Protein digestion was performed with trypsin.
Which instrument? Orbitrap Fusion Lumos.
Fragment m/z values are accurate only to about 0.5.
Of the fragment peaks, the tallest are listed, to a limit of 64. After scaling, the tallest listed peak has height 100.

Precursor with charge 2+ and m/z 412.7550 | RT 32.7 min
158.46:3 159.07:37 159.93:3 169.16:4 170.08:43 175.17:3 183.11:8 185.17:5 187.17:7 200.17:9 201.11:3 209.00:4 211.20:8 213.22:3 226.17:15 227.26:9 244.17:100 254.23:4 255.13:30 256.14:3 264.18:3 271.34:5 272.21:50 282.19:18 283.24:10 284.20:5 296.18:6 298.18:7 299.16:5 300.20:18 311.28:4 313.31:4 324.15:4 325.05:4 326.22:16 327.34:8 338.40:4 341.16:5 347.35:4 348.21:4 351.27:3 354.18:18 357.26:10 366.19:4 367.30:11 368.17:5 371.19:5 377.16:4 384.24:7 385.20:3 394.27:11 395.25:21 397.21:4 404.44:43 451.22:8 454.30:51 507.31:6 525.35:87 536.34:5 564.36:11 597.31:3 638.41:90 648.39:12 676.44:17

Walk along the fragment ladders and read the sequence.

Charge 2+ and m/z 412.7550 put the neutral mass of the precursor at 823.495 Da.

y ions read from the C-terminal end; the starting point is water plus a proton (19.018):
y2 244.17: +225.15 = a gap that may be K/Q + P (this step gives no order)
y3 357.26: +113.09 = L/I
y4 454.30: +97.04 = P
y5 525.35: +71.05 = A
y6 638.41: +113.06 = L/I
Subtract the last y ion from the whole peptide (MH+): 186.09 = W

b ladder, starting at 1.007 for a proton, read from the N-terminus:
b2 300.20: +299.19 = a gap that may be L/I + W (this step gives no order)
b3 371.19: +70.99 = A

Reading, N- to C-terminus: WLAPL[225.15] (unresolved stretches are given as masses). I and L are not distinguished.

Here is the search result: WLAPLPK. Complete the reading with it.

PK accounts for the 225.15 gap (calc. 225.148).
The peptide's calculated mass is 823.496 Da.

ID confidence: 99%
Peak annotations:
y2 +PK: 244.17
y3 +L: 357.26
y4 +P: 454.30
y5 +A: 525.35
y6 +L: 638.41
b2 +WL: 300.20
b3 +A: 371.19
y2-H2O: 226.17
b2-H2O: 282.19
b3-NH3: 354.18
a2: 272.21